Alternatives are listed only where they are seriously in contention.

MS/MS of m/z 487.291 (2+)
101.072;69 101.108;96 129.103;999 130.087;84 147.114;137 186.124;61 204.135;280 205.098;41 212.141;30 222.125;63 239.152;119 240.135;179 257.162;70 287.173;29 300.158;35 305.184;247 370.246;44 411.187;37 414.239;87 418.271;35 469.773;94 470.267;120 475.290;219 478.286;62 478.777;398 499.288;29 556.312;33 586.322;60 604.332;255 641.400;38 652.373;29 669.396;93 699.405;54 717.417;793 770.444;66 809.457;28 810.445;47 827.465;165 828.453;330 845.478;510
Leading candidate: KQLEGLTGK [99%]
Modified residues: none | Monoisotopic mass: 972.5604 Da | Backbone bonds with an ion: 8 of 8 | Protein match: Small ribosomal subunit protein uS3 (rpsC, A0A8S0XVA3) | Order not shown by the fragments: none
Peak annotations: 101.072 [imm. Q], 101.108 [a1], 129.103 [y1-18], 130.087 [y1-17], 147.114 [y1], 186.124 [y2-18], 204.135 [y2], 239.152 [b2-18], 240.135 [b2-17], 257.162 [b2], 287.173 [y3-18], 300.158 [int LEG], 305.184 [y3], 370.246 [b3], 414.239 [b8^2+], 418.271 [y4], 475.290 [y5], 478.286 [parent-18^2+], 478.777 [parent-17^2+], 499.288 [b4], 556.312 [b5], 586.322 [y6-18], 604.332 [y6], 641.400 [a6], 652.373 [b6-17], 669.396 [b6], 699.405 [y7-18], 717.417 [y7], 770.444 [b7], 809.457 [b8-18], 810.445 [b8-17], 827.465 [b8], 828.453 [y8-17], 845.478 [y8]

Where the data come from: The biological source of the sample is Acididesulfobacillus acetoxydans. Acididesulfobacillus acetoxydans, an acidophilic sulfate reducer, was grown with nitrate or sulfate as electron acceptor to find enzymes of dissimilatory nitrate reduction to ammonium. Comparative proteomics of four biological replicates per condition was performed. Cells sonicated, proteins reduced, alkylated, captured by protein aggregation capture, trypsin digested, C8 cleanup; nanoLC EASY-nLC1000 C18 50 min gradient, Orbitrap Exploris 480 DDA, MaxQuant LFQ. Conditions of this sample: strain: DSM 29876; material: cells; medium: anoxic basal medium with glycerol and yeast extract; time: mid-exponential phase; treatment: nitrate as electron acceptor (20 mM nitrate). The digest was prepared with trypsin. The instrument was Orbitrap Exploris 480, and the fragmentation method was HCD.